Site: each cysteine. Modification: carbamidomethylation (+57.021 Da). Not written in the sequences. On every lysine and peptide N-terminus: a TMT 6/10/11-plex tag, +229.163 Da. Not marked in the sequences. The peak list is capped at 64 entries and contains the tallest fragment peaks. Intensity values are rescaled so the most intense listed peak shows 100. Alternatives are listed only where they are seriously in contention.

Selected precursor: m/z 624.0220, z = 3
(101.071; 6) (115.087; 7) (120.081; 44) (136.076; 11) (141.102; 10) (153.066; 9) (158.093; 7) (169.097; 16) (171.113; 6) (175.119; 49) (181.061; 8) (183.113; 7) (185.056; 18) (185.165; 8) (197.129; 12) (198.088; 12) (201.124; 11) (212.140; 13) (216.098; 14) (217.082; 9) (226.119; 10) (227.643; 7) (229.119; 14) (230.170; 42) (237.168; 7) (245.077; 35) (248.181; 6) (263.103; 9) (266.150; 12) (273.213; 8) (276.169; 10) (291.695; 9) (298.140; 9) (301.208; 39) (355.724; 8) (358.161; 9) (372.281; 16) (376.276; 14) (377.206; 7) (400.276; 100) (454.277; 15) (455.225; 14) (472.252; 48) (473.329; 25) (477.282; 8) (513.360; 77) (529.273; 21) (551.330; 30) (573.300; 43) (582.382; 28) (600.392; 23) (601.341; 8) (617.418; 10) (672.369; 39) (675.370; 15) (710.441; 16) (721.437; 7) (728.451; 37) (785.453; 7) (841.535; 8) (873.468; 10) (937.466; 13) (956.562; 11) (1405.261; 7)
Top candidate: AVISQIDELVTPAER
Confidence in the match: very high, 99%
PTMs: only the fixed ones; Calculated monoisotopic mass: 1869.0410 Da; Mass error: +1.7 ppm; Matched intensity: 65%; Backbone bonds with an ion: 12 of 14; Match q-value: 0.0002
Peak identities: {"y1": 175.119, "y4": 472.252, "y5": 573.300, "y6": 672.369, "y7": 785.453, "b1": 301.208, "b2": 400.276, "b3": 513.360, "b4": 600.392, "b5": 728.451, "b6": 841.535, "b7": 956.562, "y1-NH3": 158.093, "y4-NH3": 455.225, "b4-H2O": 582.382, "b5-H2O": 710.441, "a1": 273.213, "a2": 372.281, "int PA-CO": 141.102, "int PA": 169.097, "int IS-H2O": 183.113, "int SQ-H2O": 198.088, "int IS": 201.124, "int SQ": 216.098, "int DE-CO": 217.082, "int ID": 229.119, "int DE": 245.077, "int PAE": 298.140, "int IDE": 358.161, "imm(Q)": 101.071, "tag ion": 230.170}

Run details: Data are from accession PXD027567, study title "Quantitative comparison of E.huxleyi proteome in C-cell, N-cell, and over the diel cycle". The specimen is from Emiliania huxleyi. The enzyme used for digestion was trypsin. MS2 spectra: HCD, acquired on Q Exactive HF.